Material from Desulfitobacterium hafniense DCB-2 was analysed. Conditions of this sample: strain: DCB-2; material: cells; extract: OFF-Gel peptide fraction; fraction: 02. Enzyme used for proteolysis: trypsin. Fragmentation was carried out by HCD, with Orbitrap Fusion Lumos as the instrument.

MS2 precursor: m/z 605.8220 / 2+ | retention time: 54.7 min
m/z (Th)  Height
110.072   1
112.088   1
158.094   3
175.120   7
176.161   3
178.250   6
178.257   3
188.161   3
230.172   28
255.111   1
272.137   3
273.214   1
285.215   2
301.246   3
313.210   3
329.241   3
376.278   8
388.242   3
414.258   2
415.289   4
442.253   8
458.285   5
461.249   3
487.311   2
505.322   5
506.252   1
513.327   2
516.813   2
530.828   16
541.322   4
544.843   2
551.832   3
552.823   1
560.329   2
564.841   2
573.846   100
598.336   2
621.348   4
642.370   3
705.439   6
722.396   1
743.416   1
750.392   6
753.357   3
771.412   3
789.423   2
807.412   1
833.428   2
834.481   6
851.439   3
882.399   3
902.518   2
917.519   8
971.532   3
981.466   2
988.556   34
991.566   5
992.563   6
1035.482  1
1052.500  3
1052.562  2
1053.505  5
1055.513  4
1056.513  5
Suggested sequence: (+229.16)-VEYETANR (confidence 0.80)
Measured neutral mass: 1209.629 Da
Labelled peaks: 175.120 = y1+; 461.249 = y4+; 753.357 = y6+; 882.399 = y7+; 329.241 = b1+; 458.285 = b2+; 621.348 = b3+; 750.392 = b4+; 851.439 = b5+; 158.094 = y1-NH3+; 272.137 = y2-NH3+; 833.428 = b5-H2O+; 301.246 = a1+; 722.396 = a4+; 112.088 = imm(R-NH3); 230.172 = tag ion